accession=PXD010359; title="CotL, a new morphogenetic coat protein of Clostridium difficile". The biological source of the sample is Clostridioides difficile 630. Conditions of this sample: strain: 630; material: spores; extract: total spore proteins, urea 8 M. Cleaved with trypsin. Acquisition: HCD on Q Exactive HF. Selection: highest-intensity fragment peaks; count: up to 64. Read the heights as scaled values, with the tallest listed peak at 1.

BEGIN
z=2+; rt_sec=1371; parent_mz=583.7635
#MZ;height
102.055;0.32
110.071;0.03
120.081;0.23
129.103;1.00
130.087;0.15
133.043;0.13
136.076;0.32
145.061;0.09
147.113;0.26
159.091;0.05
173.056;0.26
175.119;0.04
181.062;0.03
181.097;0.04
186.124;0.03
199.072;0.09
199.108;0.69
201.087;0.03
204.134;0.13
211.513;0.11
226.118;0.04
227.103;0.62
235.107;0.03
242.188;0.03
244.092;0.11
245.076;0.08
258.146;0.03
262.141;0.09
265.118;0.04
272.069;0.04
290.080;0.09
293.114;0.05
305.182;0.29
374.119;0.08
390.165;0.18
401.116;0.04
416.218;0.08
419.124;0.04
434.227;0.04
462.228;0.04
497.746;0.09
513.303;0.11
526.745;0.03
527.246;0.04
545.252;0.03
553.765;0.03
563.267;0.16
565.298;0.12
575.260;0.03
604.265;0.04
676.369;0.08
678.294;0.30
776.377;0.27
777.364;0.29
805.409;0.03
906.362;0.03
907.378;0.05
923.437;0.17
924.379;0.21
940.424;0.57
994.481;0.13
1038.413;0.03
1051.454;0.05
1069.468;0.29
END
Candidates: {"PEYVDEETGK": 0.99}
Elemental formula: C50H75N11O21
Monoisotopic mass: 1165.5139 Da
Error: -1.2 ppm
Share of listed intensity explained: 66%
Bonds covered: 9 of 9
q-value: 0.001
Specificity: one end was not made by the enzyme
Residues the ladder does not order: none
Explained peaks: 147.113 y(1) +K, 204.134 y(2) +G, 305.182 y(3) +T, 434.227 y(4) +E, 563.267 y(5) +E, 678.294 y(6) +D, 777.364 y(7) +V, 940.424 y(8) +Y, 1069.468 y(9) +E, 227.103 b(2) +PE, 390.165 b(3) +Y, 604.265 b(5) +VD, 129.103 y(1)-H2O, 130.087 y(1)-NH3, 186.124 y(2)-H2O, 416.218 y(4)-H2O, 545.252 y(5)-H2O, 1051.454 y(9)-H2O, 199.108 a(2), 245.076 internal-DE, 265.118 internal-EY-CO, 293.114 internal-EY, 374.119 internal-DEE, 102.055 Imm-E, 136.076 Imm-Y